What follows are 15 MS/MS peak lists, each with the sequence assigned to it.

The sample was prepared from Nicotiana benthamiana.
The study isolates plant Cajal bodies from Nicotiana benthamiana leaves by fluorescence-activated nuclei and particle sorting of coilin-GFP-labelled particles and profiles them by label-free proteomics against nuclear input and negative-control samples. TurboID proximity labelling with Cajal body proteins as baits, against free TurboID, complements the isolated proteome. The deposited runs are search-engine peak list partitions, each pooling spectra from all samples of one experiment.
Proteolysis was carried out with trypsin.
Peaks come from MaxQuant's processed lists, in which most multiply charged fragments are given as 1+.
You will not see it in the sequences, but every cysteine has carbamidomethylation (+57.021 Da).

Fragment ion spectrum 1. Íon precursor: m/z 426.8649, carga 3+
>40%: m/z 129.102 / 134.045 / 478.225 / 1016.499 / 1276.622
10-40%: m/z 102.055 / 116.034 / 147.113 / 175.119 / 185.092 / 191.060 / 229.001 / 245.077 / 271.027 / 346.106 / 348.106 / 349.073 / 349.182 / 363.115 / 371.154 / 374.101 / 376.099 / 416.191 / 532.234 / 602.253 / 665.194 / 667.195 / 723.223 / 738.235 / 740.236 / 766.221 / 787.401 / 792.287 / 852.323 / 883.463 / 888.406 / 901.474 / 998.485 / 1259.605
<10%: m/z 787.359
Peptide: KSGASSKPSADED (90%)
Chemical formula: C50H83N15O24; Intensity explained: 31%
Assigned peaks:
ion	m/z
y1	134.045
b11	1016.499
y2-H2O	245.077
immonium E	102.055
b11-H2O	998.485
internal PSAD	371.154
y11^2	532.234
b10	901.474
b10-H2O	883.463
y1-H2O	116.034

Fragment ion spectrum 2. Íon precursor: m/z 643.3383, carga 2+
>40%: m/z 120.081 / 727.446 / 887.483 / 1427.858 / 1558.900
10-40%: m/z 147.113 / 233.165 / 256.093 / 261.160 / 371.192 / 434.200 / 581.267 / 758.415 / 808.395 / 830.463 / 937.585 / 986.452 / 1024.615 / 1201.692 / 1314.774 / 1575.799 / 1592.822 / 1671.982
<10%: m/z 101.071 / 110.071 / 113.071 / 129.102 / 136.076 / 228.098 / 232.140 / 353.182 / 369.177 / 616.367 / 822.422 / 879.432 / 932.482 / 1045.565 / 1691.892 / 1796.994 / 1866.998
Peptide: [-17.0265]-QSTVGDVLNEIK (90%)
Chemical formula: C55H92N14O21; Intensity explained: 15%
Assigned peaks:
ion	m/z
y8	887.483
y1	147.113
y7	830.463
y5	616.367
b9-H2O	879.432
y1-H2O	129.102
immonium Q	101.071

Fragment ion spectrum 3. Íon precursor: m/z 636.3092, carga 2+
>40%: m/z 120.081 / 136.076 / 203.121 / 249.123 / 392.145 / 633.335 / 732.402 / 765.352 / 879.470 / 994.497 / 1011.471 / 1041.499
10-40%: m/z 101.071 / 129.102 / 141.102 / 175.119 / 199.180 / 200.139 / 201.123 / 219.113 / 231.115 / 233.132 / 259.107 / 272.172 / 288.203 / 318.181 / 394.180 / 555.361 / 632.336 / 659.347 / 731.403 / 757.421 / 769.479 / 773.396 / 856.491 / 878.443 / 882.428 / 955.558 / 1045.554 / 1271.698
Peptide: MVYIWDTTSR (90%)
Chemical formula: C57H86N14O17S; Intensity explained: 27%
Assigned peaks:
ion	m/z
immonium Y	136.076
y6	765.352
y8	1041.499
a2	203.121
y1	175.119
b2	231.115
y7	878.443
b3	394.180

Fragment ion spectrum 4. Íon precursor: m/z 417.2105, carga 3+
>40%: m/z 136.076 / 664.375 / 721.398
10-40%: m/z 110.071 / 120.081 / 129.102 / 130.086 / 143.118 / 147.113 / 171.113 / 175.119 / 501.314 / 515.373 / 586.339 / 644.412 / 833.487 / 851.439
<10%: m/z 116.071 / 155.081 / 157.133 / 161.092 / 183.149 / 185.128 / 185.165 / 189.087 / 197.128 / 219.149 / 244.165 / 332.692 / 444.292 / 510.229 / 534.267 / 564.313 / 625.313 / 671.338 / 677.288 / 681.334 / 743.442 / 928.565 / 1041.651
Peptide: QAEHIDYFVK (90%)
Chemical formula: C58H84N14O17; Intensity explained: 28%
Assigned peaks:
ion	m/z
immonium Y	136.076
immonium F	120.081
y1-H2O	129.102
y1	147.113
y1-NH3	130.086
immonium H	110.071
b6-NH3	677.288
prec^2	625.313
y3^2	197.128
y5	671.338

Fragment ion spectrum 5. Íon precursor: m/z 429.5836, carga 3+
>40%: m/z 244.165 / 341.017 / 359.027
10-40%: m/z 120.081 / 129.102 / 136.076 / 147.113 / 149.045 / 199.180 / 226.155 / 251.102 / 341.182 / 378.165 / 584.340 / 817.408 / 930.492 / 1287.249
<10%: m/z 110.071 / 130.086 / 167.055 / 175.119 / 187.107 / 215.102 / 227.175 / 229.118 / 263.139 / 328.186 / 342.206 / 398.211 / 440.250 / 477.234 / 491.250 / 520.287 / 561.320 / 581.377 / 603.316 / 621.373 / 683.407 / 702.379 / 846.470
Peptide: ILDVYVPKDPK (99%)
Chemical formula: C61H99N13O17; Intensity explained: 48%
Assigned peaks:
ion	m/z
y2	244.165
a2	199.180
y3-H2O	341.182
y5	584.340
y1	147.113
y1-H2O	129.102
immonium Y	136.076
y2-H2O	226.155
internal DVY	378.165
b2	227.175
y7	846.470
y1-NH3	130.086
internal VPKD	440.250
internal LDV	328.186
y6	683.407
internal LDVY	491.250
internal DVYV	477.234
b3	342.206

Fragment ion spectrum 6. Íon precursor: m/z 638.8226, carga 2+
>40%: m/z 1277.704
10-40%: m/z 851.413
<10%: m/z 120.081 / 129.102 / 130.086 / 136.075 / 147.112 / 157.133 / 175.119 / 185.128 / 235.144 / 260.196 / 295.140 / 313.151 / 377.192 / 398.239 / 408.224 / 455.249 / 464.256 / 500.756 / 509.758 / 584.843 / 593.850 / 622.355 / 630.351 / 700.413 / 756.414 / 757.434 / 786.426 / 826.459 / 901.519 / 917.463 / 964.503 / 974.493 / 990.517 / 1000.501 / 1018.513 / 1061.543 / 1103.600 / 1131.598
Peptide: GPSALPYTEDVK (90%)
Chemical formula: C57H89N13O20; Intensity explained: 22%
Assigned peaks:
ion	m/z
y7	851.413
y1	147.112
y9-NH3	1018.513
y1-H2O	129.102
y1-NH3	130.086
immonium Y	136.075
b5-H2O	408.224
y8	964.503
y9-NH3^2	509.758
b4	313.151
b4-H2O	295.140

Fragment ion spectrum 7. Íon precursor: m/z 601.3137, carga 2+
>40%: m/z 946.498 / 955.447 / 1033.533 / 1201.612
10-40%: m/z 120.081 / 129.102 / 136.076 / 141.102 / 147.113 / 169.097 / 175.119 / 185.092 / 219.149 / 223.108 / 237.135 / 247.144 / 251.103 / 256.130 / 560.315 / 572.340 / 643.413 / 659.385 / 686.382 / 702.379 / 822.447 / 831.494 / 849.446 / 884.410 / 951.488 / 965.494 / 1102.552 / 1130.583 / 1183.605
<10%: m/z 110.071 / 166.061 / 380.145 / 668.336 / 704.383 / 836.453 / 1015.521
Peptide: VHETDLNFVK (90%)
Chemical formula: C54H84N14O17; Intensity explained: 16%
Assigned peaks:
ion	m/z
immonium F	120.081
y9	1102.552
y8	965.494
b2	237.135
y1	147.113
y1-H2O	129.102
immonium H	110.071
y7	836.453

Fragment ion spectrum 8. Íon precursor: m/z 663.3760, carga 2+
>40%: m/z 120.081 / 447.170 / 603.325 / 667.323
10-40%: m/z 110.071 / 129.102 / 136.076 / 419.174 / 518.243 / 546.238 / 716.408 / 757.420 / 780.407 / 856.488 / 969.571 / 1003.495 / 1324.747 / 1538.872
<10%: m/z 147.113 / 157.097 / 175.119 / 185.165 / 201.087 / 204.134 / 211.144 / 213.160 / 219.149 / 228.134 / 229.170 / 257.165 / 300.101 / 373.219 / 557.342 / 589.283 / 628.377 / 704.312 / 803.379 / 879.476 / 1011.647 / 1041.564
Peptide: GVAELVEAALTPR (90%)
Chemical formula: C58H100N16O19; Intensity explained: 14%
Assigned peaks:
ion	m/z
y8	856.488
y7	757.420
y9	969.571
a2	129.102
y1	175.119
y6	628.377
b3	228.134
y5	557.342
y3	373.219
b2	157.097

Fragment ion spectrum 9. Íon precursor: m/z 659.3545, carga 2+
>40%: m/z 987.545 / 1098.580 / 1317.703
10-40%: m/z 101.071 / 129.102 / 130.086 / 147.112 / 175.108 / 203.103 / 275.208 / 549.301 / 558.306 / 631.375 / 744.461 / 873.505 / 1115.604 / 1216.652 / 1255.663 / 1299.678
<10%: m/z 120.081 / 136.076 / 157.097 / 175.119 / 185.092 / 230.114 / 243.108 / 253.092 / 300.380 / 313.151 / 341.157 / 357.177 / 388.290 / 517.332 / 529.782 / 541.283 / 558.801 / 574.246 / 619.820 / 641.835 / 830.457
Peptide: TTQNEINELKK (99%)
Chemical formula: C55H96N16O21; Intensity explained: 88%
Assigned peaks:
ion	m/z
prec	1317.703
y8	987.545
y9-NH3	1098.580
y9	1115.604
immonium Q	101.071
y5	631.375
y1-H2O	129.102
a2	175.108
y6	744.461
y9-H2O^2	549.301
y1	147.112
y7	873.505
y9^2	558.306
y1-NH3	130.086
y10	1216.652
y2	275.208
b2	203.103
b2-H2O	185.092
b3-H2O	313.151
b5	574.246
internal NEI	357.177
internal TQ	230.114
internal QN	243.108
y4	517.332
y3	388.290

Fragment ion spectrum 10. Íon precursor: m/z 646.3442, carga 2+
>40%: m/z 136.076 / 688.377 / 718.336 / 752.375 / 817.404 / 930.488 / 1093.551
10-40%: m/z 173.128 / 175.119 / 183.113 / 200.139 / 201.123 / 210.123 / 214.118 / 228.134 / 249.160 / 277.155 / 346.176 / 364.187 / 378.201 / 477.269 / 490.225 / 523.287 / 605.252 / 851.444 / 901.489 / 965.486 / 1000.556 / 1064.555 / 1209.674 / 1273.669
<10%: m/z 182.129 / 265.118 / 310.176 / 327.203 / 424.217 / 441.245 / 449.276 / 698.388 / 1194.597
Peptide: QVVNVPSFM[+15.9949]VR (99%)
Chemical formula: C57H94N16O16S; Intensity explained: 38%
Assigned peaks:
ion	m/z
y6	752.375
y6-CH4SO	688.377
a2	200.139
y9	1064.555
y8	965.486
y9-CH4SO	1000.556
b2	228.134
y8-CH4SO	901.489
y1	175.119
b5-NH3	523.287
b2-H2O	210.123
y7	851.444
b4-NH3	424.217
b4	441.245
b3-NH3	310.176
b3	327.203

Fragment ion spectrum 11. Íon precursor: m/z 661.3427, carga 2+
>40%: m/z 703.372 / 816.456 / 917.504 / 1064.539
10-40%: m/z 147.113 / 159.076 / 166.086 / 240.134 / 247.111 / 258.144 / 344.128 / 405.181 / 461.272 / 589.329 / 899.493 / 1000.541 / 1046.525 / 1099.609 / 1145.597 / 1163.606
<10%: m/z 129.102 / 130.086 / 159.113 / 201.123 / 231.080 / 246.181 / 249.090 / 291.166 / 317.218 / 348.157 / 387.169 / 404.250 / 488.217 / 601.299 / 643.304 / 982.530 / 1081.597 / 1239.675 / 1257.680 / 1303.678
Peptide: ASVM[+15.9949]TLNQGSAVK (99%)
Chemical formula: C54H96N16O20S; Intensity explained: 89%
Assigned peaks:
ion	m/z
y9	917.504
y10	1064.539
y7	703.372
y8	816.456
y10-H2O	1046.525
b3-H2O	240.134
y10-CH4SO	1000.541
y1	147.113
y5	461.272
y9-H2O	899.493
y11-H2O	1145.597
y11	1163.606
y6	589.329
b3	258.144
y11-CH4SO	1099.609
b4	405.181
internal VM[+15.9949]	247.111
b2	159.076
b5-H2O	488.217
y3	317.218
y2	246.181
internal M[+15.9949]T	249.090
b6-H2O	601.299
y1-NH3	130.086
y1-H2O	129.102
y4	404.250
b4-H2O	387.169
internal VM[+15.9949]T	348.157
internal M[+15.9949]T-H2O	231.080

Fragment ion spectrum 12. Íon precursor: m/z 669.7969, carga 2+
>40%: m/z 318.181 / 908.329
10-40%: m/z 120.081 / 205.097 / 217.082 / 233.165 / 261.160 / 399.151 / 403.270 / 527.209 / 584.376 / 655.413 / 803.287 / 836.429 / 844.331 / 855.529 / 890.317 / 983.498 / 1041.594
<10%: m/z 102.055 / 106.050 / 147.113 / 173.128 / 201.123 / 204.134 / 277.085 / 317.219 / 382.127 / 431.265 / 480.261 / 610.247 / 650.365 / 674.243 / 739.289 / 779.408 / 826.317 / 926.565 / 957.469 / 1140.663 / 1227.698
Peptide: IFGLPGEDQM[+15.9949]ES (90%)
Chemical formula: C57H87N13O22S; Intensity explained: 67%
Assigned peaks:
ion	m/z
b3	318.181
y8	908.329
immonium F	120.081
b2	261.160
y8-CH4SO	844.331
a4	403.270
a2	233.165
y2-H2O	217.082
y8-H2O	890.317
internal PGED	399.151
internal FG	205.097
internal PGEDQ	527.209
internal PGEDQM[+15.9949]	674.243
b4	431.265
immonium E	102.055
y3	382.127
b9	957.469
y1	106.050
internal M[+15.9949]E	277.085

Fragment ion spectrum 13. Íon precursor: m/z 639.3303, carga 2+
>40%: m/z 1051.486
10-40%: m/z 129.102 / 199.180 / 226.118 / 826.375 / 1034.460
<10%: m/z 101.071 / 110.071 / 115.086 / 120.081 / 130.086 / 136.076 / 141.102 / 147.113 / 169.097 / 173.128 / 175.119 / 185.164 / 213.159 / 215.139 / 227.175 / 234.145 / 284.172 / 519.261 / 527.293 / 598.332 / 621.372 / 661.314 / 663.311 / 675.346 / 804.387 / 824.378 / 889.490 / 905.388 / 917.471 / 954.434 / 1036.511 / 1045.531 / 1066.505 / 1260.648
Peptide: LLPQYCEQVK (99%)
Chemical formula: C57H92N14O17S; Intensity explained: 66%
Assigned peaks:
ion	m/z
y8	1051.486
y6	826.375
a2	199.180
y1-H2O	129.102
y8-NH3	1034.460
internal PQ	226.118
y7	954.434
y1	147.113
y5	663.311
b2	227.175
immonium Y	136.076
y1-NH3	130.086
immonium Q	101.071

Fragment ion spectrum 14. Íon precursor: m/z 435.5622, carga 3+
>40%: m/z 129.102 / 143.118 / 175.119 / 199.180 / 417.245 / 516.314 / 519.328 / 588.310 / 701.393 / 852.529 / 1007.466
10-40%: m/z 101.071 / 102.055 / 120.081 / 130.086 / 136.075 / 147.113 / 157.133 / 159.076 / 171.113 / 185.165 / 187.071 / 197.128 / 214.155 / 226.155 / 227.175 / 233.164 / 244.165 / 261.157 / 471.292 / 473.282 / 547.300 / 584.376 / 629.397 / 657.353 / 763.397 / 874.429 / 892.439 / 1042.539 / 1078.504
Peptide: ILADEEDPKFK (99%)
Chemical formula: C59H93N13O20; Intensity explained: 33%
Assigned peaks:
ion	m/z
y4	519.328
y1-H2O	129.102
y8	1007.466
a2	199.180
y9	1078.504
y1	147.113
immonium F	120.081
immonium E	102.055
y7	892.439
y7-H2O	874.429
y6	763.397
y1-NH3	130.086
b2	227.175

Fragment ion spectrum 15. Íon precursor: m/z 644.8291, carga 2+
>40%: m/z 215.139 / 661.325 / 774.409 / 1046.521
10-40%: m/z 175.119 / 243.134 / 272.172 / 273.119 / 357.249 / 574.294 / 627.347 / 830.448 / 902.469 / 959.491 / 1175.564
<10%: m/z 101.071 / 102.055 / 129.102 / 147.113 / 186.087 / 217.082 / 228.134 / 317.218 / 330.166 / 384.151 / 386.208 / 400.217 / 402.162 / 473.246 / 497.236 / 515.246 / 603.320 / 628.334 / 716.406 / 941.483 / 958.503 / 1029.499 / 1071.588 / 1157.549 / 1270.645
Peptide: IESGQLSTSNPR (99%)
Chemical formula: C52H89N17O21; Intensity explained: 83%
Assigned peaks:
ion	m/z
y10	1046.521
y6	661.325
y7	774.409
a2	215.139
b2	243.134
y9	959.491
y5	574.294
internal SGQ	273.119
y1	175.119
y11	1175.564
y8	902.469
y2	272.172
y4	473.246
y10-NH3	1029.499
b3	330.166
b5	515.246
immonium Q	101.071
y9-H2O	941.483
y11-H2O	1157.549
internal ES	217.082
b6	628.334
internal GQ	186.087
b5-H2O	497.236
immonium E	102.055
internal ESGQ	402.162